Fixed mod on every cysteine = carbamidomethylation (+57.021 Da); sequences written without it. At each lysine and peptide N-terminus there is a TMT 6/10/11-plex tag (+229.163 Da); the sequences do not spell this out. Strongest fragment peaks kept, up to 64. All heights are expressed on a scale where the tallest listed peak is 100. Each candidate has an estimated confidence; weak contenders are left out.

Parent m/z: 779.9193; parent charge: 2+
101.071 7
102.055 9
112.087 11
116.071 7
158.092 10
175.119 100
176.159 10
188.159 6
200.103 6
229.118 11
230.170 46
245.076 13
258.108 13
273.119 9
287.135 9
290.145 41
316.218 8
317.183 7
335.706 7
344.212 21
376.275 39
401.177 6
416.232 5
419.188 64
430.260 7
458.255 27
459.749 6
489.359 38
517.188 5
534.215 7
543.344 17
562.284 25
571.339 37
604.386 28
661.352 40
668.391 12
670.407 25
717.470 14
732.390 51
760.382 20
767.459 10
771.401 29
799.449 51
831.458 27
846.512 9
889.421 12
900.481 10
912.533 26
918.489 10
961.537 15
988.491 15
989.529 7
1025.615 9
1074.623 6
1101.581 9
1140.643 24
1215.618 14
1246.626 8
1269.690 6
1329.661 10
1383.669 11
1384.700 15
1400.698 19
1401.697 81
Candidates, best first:
1. NNLVELLDEDR [firm]
Formula: C63[13C]4H112N17[15N]O24; Precursor mass error: +2.5 ppm; Residues whose order the peaks leave open: none
Interpreted peaks: immonium E 102.06; immonium R-NH3 112.09; y1-NH3 158.09; y1 175.12; VE internal 229.12; cleaved tag 230.17; DE internal 245.08; y2-NH3 273.12; y2 290.15; a1 316.22; b1 344.21; y3-H2O 401.18; y3 419.19; a2 430.26; b2 458.26; y4-NH3 517.19; y4 534.22; a3 543.34; b3 571.34; b4 670.41; y6 760.38; precursor-NH3++ 771.40; b5 799.45; y7 889.42; b6 912.53; y8 988.49; b7 1025.62; y9 1101.58; b8 1140.64; y10 1215.62; b9 1269.69; b10 1384.70

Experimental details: Sample from Nematostella vectensis. Recorded for this sample: material: decellularized mesoglea (extracellular matrix). Protein cleavage by trypsin. These spectra were measured on Q Exactive.